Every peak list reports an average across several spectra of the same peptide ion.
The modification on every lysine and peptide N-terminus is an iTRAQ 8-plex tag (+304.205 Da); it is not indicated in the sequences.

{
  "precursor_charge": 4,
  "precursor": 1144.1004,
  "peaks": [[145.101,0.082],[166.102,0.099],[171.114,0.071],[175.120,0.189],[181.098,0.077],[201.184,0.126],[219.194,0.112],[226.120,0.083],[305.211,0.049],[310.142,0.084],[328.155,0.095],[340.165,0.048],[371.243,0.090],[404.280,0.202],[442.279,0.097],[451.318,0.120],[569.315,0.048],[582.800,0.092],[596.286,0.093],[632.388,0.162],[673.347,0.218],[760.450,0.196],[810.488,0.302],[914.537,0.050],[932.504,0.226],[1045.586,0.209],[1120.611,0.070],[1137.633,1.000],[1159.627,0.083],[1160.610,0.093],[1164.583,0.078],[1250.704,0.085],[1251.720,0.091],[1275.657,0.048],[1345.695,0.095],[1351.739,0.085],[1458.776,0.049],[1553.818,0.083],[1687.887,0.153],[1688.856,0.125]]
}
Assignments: [(171.11, "int. VA"), (175.12, "y1"), (226.12, "int. QP"), (305.21, "whole tag"), (310.14, "int. PTE-H2O"), (328.16, "int. PTE"), (340.17, "int. PQN"), (371.24, "y3"), (404.28, "b1"), (442.28, "y4"), (569.32, "y11++"), (596.29, "int. PQNQQ"), (632.39, "b3"), (760.45, "b4"), (810.49, "y8"), (932.50, "b6"), (1045.59, "b7"), (1120.61, "y11-NH3"), (1137.63, "y11"), (1160.61, "b8"), (1250.70, "y12"), (1251.72, "y12 isotope"), (1345.70, "b10"), (1351.74, "y13"), (1458.78, "b11"), (1687.89, "b13")]
Best candidate: VEVQGDLN[Deamidated]NALTQPQNQQQLNNVAVNSTLPTEPATVAPVR 0.50; alternatively VEVQGDLNN[Deamidated]ALTQPQNQQQLNNVAVNSTLPTEPATVAPVR 0.35
Protein: Cell division protein DamX (damX, P11557) | Position in protein: 195-234 | Taxon: Escherichia coli

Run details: Species sampled: Escherichia coli. Fragmented using HCD.